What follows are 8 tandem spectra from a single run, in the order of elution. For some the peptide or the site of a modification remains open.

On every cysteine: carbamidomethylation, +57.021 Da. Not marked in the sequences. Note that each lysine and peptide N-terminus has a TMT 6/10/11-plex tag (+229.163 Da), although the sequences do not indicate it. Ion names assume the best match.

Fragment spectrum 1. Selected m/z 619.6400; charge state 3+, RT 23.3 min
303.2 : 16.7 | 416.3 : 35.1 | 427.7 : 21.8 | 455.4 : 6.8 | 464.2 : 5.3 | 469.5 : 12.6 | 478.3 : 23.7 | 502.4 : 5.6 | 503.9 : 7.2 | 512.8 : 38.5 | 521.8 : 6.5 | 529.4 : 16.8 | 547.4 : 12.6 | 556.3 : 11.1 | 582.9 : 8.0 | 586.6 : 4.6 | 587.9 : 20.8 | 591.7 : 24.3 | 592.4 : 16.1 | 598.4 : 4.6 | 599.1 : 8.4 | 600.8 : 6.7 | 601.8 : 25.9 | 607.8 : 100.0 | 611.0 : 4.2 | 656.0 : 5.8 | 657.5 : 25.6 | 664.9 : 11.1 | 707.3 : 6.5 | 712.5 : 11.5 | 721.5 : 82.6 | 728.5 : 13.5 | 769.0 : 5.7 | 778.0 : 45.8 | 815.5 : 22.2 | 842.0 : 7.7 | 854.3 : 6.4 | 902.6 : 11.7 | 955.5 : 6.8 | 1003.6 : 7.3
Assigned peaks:
y2+: 303.2
y3+: 416.3
y4+: 529.4
y5+: 657.5
y6+: 728.5
y7+: 815.5
y8+: 902.6
y9+: 1003.6
y9++: 502.4
b2+: 478.3
b4+: 707.3
b5+: 854.3
b6+: 955.5
b7++: 521.8
b9++: 600.8
b10++: 664.9
b11++: 721.5
b12++: 778.0
b13++: 842.0
b7-H2O++: 512.8
b8-H2O++: 556.3
b9-H2O++: 591.7
b10-H2O++: 656.0
b11-H2O++: 712.5
b12-H2O++: 769.0
Proposed peptide: TM(ox)DNM(ox)TSSAQIIQR, 0.99
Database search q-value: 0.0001 | Residues whose order the peaks leave open: T1-M2, D3-N4

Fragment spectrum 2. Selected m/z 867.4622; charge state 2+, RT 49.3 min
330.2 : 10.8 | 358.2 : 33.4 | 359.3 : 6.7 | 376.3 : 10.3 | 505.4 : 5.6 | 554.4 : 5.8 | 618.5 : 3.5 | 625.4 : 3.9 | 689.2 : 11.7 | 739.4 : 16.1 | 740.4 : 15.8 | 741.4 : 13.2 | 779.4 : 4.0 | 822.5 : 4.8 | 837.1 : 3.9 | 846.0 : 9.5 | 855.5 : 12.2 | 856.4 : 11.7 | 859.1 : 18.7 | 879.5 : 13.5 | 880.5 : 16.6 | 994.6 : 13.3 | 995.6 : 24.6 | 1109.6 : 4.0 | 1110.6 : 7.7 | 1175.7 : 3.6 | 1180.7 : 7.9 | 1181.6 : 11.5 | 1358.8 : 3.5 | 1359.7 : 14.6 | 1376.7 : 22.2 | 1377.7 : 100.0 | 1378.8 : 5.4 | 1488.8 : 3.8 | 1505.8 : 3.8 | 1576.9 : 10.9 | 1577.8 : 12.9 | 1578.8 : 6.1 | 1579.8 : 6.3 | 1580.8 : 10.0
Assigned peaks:
y1+: 376.3
y2+: 505.4
y3+: 618.5
y5+: 879.5
y6+: 994.6
y7+: 1109.6
y8+: 1180.7
y10+: 1376.7
y10++: 689.2
b1+: 358.2
b3+: 554.4
b4+: 625.4
b6+: 855.5
y10-NH3+: 1359.7
a1+: 330.2
Proposed peptide: QPVADDTCLEK, 0.99
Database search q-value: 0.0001 | Residues whose order the peaks leave open: P2-V3, T7-C8

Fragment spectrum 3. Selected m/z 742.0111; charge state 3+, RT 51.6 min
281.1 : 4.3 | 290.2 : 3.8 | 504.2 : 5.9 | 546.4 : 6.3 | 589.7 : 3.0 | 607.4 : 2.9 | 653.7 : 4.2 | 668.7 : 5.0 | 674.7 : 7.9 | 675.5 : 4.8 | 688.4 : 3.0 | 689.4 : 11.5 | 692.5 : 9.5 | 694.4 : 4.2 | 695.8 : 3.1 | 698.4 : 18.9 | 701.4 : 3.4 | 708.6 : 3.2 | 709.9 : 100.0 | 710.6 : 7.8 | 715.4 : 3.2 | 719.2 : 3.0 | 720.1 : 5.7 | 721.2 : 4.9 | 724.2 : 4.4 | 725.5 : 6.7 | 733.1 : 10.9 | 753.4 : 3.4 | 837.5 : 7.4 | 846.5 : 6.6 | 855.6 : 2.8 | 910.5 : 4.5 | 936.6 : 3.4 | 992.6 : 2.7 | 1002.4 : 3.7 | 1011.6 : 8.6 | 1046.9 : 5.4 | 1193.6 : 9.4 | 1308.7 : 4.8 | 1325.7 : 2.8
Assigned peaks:
y7+: 719.2
b4+: 688.4
b9++: 653.7
b10++: 689.4
b11++: 753.4
b13++: 846.5
b14++: 910.5
b16++: 1011.6
b17++: 1046.9
y7-H2O+: 701.4
b13-H2O++: 837.5
b16-H2O++: 1002.4
Proposed peptide: MQAQM(ox)QQSQAQGEQSDAL, 0.50; else M(ox)QAQMQQSQAQGEQSDAL, 0.05
Too few site-determining ions to place the modification firmly.

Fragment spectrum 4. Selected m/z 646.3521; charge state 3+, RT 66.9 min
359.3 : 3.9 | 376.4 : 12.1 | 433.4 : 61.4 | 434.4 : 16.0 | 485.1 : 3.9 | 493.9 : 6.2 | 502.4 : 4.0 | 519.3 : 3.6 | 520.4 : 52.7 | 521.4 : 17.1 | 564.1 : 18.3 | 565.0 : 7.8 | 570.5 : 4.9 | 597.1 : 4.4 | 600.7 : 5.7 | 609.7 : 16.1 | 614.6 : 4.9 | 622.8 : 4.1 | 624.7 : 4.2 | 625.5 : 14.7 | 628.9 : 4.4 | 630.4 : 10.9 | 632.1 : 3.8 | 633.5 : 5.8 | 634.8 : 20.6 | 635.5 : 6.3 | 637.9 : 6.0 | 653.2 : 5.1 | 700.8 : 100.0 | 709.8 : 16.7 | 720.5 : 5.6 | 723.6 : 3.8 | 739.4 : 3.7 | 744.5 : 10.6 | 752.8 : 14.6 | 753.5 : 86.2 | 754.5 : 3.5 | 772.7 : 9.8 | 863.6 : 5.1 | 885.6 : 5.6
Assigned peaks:
y1+: 376.4
y2+: 433.4
y3+: 520.4
y4+: 633.5
y5+: 720.5
b6+: 885.6
b7++: 493.9
b9++: 609.7
b11++: 709.8
b12++: 752.8
y3-H2O+: 502.4
b5-H2O+: 739.4
b13-H2O++: 772.7
y2+ M+1: 434.4
y3+ M+1: 521.4
Proposed peptide: EPTSLQTCASLSGK, 0.99
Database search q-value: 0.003 | Residues whose order the peaks leave open: E1-Q6, C8-A9

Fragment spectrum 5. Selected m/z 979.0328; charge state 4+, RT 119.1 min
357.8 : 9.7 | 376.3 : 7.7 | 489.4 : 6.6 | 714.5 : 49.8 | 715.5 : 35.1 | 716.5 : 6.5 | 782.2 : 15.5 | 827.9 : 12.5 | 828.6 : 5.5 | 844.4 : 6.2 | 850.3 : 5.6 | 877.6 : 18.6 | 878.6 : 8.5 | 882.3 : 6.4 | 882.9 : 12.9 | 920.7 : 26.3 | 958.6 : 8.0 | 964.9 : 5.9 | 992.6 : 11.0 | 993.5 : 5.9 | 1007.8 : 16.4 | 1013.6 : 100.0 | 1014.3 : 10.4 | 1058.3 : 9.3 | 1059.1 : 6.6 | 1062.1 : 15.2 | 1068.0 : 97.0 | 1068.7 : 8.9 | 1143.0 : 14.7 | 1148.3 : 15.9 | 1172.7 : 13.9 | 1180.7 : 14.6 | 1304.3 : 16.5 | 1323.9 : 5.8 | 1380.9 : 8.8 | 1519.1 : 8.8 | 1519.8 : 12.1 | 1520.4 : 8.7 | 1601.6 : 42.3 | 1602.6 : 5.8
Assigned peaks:
y1+: 376.3
y2+: 489.4
y4+: 714.5
y4++: 357.8
y5+: 877.6
y6+: 992.6
b9++: 827.9
b15++: 1172.7
b15+++: 782.2
b18+++: 882.3
b21++: 1519.1
b6-H2O+: 1068.7
y5+ M+1: 878.6
y6+ M+1: 993.5
Proposed peptide: EDKPSAPIKPTNTYIGEDNYDYPQIK, 0.90
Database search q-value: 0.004 | Residues whose order the peaks leave open: E1-K9, P10-I15, G16-D18, N19-Y20, P23-Q24

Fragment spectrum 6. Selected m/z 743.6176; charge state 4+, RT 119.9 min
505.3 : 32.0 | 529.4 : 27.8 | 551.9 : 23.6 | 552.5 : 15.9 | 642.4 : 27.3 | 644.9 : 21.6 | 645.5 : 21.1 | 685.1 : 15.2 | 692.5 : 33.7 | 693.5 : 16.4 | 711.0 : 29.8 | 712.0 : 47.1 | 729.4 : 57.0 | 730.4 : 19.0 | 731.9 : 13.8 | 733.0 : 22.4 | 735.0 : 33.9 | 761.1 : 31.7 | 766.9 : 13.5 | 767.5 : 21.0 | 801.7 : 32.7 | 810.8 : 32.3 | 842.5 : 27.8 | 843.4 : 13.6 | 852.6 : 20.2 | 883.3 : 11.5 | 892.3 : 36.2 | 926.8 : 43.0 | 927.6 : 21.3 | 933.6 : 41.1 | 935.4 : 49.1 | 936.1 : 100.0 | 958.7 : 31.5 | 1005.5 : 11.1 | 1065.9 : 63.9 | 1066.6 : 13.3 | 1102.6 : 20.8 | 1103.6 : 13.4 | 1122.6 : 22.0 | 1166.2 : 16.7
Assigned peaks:
y5+: 505.3
y6+: 642.4
y7+: 729.4
y8+: 842.5
y9+: 1005.5
y10+: 1102.6
y10++: 551.9
y20+++: 761.1
b4+: 692.5
b9++: 644.9
b11++: 766.9
b12++: 810.8
b13++: 892.3
b14++: 935.4
b16++: 1065.9
b12-H2O++: 801.7
b4+ M+1: 693.5
y7+ M+1: 730.4
y8+ M+1: 843.4
y10+ M+1: 1103.6
Proposed peptide: AIYDIDRPDMISYSPYISHSAGDR, 0.99
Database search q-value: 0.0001 | Residues whose order the peaks leave open: A1-D4, I5-D9, M10-I11, S20-R24

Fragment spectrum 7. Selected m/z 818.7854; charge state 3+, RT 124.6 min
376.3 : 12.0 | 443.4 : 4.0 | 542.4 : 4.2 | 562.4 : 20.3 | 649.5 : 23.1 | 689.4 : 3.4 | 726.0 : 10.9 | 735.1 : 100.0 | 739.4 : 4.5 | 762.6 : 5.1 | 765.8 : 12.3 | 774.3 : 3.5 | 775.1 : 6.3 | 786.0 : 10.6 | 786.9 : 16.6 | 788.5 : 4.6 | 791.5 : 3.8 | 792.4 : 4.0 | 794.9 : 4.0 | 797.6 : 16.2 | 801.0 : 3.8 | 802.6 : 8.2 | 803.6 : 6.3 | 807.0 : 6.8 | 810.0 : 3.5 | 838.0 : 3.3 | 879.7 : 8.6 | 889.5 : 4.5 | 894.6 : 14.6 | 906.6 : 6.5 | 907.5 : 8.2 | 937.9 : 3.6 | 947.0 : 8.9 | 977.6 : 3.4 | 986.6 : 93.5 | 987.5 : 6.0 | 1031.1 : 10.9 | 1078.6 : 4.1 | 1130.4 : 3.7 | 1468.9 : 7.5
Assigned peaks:
y1+: 376.3
y2+: 562.4
y3+: 649.5
y4+: 762.6
y6+: 906.6
y7+: 977.6
y8+: 1078.6
y12+: 1468.9
y12++: 735.1
b2+: 443.4
b8+: 986.6
b9++: 542.4
b13++: 739.4
b14++: 775.1
b18++: 947.0
y6-NH3+: 889.5
y12-H2O++: 726.0
b14-H2O++: 765.8
b16-H2O++: 838.0
b17-H2O++: 894.6
b19-H2O++: 1031.1
b8+ M+1: 987.5
Proposed peptide: VNPGSSSQPPPVTAGSLSWK, 0.90
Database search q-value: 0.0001 | Residues whose order the peaks leave open: V1-N2, P3-Q8, P10-V12, G15-S16

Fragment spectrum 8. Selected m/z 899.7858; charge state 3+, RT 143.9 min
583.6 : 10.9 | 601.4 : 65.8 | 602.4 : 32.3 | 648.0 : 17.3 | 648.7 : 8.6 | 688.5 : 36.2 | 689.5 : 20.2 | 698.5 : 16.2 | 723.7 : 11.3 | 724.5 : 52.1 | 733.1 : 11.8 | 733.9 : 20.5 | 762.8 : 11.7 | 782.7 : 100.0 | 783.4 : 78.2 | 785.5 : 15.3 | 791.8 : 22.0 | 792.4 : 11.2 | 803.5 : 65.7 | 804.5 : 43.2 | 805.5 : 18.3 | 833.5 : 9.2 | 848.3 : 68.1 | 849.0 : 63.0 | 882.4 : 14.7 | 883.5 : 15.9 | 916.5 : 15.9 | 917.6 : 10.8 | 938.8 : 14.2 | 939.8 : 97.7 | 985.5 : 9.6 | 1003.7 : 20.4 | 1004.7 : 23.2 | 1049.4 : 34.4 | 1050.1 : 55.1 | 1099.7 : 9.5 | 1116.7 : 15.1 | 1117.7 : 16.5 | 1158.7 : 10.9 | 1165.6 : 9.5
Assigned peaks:
y3+: 601.4
y4+: 688.5
y5+: 803.5
y6+: 916.5
y7+: 1003.7
y8+: 1116.7
b8+: 1165.6
b10++: 698.5
b13++: 848.3
b17++: 1049.4
y7-H2O+: 985.5
y8-NH3+: 1099.7
b11-H2O++: 733.1
y3+ M+1: 602.4
y4+ M+1: 689.5
y5+ M+1: 804.5
y6+ M+1: 917.6
Proposed peptide: ECSEAMEVETSVISIDSPQK, 0.90
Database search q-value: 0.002 | Residues whose order the peaks leave open: E1-V8, E9-T10, S11-V12, P18-K20

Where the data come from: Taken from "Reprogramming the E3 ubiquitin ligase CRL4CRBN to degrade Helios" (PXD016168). The biological source of the sample is Homo sapiens. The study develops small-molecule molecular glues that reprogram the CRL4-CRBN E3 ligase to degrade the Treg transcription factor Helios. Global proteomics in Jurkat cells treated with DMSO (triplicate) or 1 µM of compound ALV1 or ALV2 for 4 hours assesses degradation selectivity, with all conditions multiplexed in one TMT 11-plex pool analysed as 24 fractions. Recorded for this sample: run type: fraction series; strain: Jurkat; material: cells; health: T-cell acute lymphoblastic leukemia cell line; time: 4 hours; tmt channels: vehicle (DMSO) x3, ALV1 1 µM, ALV2 1 µM; fraction: 10. Cleaved with trypsin. Fragmentation was carried out by CID, with Orbitrap Fusion Lumos as the instrument. Fragment m/z values are accurate only to about 0.5.